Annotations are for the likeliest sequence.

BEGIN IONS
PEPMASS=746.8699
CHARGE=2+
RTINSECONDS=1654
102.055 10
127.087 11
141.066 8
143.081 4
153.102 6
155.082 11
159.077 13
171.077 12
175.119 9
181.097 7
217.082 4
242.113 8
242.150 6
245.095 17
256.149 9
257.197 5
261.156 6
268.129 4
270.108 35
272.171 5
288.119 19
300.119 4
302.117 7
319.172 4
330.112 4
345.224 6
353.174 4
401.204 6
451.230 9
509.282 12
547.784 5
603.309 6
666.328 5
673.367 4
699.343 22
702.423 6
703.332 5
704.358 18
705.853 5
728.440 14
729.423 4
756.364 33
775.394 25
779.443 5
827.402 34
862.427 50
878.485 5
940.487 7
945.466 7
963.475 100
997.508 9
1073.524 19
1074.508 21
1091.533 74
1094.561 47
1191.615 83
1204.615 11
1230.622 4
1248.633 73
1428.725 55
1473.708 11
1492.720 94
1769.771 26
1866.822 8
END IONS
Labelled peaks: 102.055 (immonium E); 175.119 (y1); 181.097 (b2-CH4SO); 242.150 (int. GLA); 245.095 (b2); 302.117 (b3); 319.172 (y3); 547.784 (y12++); 666.328 (b7); 673.367 (b8-CH4SO); 699.343 (y7); 756.364 (y8); 827.402 (y9); 940.487 (y10); 997.508 (y11); 1094.561 (y12); 1191.615 (y13); 1230.622 (y14-H2O); 1248.633 (y14); 1492.720 (precursor)
Likeliest peptide: PM(+15.99)GPPGLAGPPGESGR (medium, 65%) or P(+15.99)MGPPGLAGPPGESGR (very low, 25%)
The site of the modification is ambiguous.

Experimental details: Sample details: material: bone; setting: modern reference specimen. Digestion protease: trypsin. The mass spectrometer was Orbitrap Exploris 480.